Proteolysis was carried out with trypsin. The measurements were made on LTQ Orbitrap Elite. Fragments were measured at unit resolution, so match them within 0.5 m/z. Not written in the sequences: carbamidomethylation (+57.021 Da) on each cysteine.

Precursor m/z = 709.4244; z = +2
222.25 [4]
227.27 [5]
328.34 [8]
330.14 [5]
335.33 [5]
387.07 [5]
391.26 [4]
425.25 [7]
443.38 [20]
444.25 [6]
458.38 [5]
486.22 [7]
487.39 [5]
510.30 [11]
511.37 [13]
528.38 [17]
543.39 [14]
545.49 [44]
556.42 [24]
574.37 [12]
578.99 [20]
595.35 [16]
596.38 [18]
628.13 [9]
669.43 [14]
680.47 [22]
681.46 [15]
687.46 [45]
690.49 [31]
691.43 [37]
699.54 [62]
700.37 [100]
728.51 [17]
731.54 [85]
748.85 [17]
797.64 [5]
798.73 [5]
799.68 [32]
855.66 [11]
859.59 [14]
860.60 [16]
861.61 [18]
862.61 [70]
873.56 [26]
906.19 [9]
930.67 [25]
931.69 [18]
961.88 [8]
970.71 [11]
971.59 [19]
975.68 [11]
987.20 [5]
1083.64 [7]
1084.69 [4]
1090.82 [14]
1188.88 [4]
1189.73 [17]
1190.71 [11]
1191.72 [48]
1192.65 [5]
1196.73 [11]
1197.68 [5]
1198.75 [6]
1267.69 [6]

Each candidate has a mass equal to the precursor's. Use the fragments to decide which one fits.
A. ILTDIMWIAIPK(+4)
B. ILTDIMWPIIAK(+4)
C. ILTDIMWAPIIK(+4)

B, that is, ILTDIMWPIIAK(+4). b and y ions matched in the spectrum: 14 for A, 19 for B and 14 for C.

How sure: very strong, 99%
Identified fragments: 222.25 -> y2 | 335.33 -> y3 | 545.49 -> y5 | 731.54 -> y6 | 862.61 -> y7 | 975.68 -> y8 | 1090.82 -> y9 | 1191.72 -> y10 | 596.38 -> y10²⁺ | 227.27 -> b2 | 328.34 -> b3 | 443.38 -> b4 | 556.42 -> b5 | 687.46 -> b6 | 873.56 -> b7 | 970.71 -> b8 | 1083.64 -> b9 | 1196.73 -> b10 | 1267.69 -> b11 | 425.25 -> b4-H2O | 669.43 -> b6-H2O | 528.38 -> a5 | 700.37 -> parent-H2O²⁺ | 444.25 -> b4 iso1 | 1084.69 -> b9 iso1 | 1192.65 -> y10 iso1 | 1197.68 -> b10 iso1